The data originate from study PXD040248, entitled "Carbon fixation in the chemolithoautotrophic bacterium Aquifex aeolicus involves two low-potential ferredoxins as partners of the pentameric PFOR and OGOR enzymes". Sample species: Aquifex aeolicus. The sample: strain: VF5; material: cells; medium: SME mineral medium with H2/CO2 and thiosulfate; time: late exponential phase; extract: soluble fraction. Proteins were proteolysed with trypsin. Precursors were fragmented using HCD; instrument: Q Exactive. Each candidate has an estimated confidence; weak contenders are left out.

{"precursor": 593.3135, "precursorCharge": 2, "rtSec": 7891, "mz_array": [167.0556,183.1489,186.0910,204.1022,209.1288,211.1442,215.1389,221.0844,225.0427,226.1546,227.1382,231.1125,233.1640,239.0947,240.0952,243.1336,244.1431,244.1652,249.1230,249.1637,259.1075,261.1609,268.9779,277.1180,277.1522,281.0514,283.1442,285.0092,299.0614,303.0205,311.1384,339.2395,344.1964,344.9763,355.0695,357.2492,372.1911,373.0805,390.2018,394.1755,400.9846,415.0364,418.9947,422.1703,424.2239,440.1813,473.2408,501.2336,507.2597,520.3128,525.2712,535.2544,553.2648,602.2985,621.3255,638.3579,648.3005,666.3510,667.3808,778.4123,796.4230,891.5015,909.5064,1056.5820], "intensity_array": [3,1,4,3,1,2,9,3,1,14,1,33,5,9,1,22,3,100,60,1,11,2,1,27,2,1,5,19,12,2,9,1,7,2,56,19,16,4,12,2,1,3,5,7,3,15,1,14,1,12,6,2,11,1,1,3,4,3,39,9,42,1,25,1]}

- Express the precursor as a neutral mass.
  In daltons, 1184.612, from (m/z − 1.00728) × 2.

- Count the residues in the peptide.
  Number of residues: 9.

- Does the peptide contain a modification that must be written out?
  No reportable modification.

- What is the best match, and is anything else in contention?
    EFLEFYLPK [0.99]

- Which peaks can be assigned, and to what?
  {"244.1652": "y(2)", "249.1230": "a(2)", "796.4230": "y(6)", "667.3808": "y(5)", "277.1180": "b(2)", "909.5064": "y(7)", "243.1336": "internal-LE", "357.2492": "y(3)", "372.1911": "b(3)-H2O", "440.1813": "internal-EFY", "226.1546": "y(2)-H2O", "501.2336": "b(4)-H2O", "390.2018": "b(3)", "520.3128": "y(4)", "259.1075": "b(2)-H2O", "553.2648": "internal-LEFY", "215.1389": "internal-LE-CO", "778.4123": "y(6)-H2O", "311.1384": "internal-FY", "422.1703": "internal-EFY-H2O", "233.1640": "internal-FL-CO", "283.1442": "internal-FY-CO", "648.3005": "b(5)-H2O", "424.2239": "internal-FYL", "261.1609": "internal-FL", "211.1442": "internal-LP", "277.1522": "internal-YL", "183.1489": "internal-LP-CO", "891.5015": "y(7)-H2O", "1056.5820": "y(8)", "339.2395": "y(3)-H2O", "227.1382": "y(2)-NH3"}

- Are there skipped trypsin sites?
  It has none.

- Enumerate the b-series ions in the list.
  b2 and b3.